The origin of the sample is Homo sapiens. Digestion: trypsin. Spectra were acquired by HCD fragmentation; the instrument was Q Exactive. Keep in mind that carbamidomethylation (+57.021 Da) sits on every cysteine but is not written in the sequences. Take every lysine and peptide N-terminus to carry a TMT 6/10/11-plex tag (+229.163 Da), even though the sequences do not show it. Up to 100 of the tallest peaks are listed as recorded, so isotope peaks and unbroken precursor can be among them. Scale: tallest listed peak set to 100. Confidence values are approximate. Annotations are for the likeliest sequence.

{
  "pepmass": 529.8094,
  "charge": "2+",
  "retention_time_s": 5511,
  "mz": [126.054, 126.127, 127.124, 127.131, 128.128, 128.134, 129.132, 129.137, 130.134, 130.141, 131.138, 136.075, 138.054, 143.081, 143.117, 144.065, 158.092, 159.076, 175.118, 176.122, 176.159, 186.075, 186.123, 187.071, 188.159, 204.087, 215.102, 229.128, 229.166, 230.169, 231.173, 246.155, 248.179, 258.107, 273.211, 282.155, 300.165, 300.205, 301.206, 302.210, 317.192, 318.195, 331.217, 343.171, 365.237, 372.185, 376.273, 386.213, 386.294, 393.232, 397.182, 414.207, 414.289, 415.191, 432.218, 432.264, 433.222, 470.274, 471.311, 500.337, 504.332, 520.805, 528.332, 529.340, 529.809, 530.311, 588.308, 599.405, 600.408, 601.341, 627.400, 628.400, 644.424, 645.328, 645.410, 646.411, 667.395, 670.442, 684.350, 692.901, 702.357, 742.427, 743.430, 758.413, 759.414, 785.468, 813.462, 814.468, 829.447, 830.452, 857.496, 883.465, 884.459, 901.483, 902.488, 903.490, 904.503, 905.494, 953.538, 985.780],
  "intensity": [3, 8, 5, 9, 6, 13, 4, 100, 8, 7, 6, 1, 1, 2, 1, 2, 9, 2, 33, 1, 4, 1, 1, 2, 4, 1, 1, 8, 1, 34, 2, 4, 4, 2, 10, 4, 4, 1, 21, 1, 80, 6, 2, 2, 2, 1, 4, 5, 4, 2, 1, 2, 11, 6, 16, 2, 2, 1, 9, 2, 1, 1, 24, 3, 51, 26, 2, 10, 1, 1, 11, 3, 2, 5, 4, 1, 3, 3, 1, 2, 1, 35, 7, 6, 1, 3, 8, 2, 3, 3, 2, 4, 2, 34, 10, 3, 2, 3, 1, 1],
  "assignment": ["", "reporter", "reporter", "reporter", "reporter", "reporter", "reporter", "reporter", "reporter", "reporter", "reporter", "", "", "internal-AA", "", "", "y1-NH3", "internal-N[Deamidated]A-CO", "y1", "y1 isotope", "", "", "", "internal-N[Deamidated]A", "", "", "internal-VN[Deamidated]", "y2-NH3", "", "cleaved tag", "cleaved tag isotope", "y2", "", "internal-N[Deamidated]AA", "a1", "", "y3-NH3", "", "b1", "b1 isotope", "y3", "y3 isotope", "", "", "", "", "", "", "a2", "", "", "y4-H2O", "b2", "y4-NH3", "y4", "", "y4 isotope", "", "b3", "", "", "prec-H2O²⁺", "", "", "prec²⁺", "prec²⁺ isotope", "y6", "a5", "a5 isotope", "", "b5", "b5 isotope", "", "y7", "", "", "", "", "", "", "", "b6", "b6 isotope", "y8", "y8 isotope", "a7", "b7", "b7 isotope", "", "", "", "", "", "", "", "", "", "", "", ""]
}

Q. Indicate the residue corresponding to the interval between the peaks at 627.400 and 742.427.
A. They sit 115.027 apart, and that matches asparagine (N) with deamidation (residue mass 115.027).

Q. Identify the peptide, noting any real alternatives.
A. ALGGVN[Deamidated]AAR - 99%

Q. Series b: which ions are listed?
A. b1, b2, b3, b5, b6 and b7.

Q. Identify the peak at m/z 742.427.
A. m/z 742.427 is due to b6, that is, the first 6 residues (ALGGVN), charge 1+.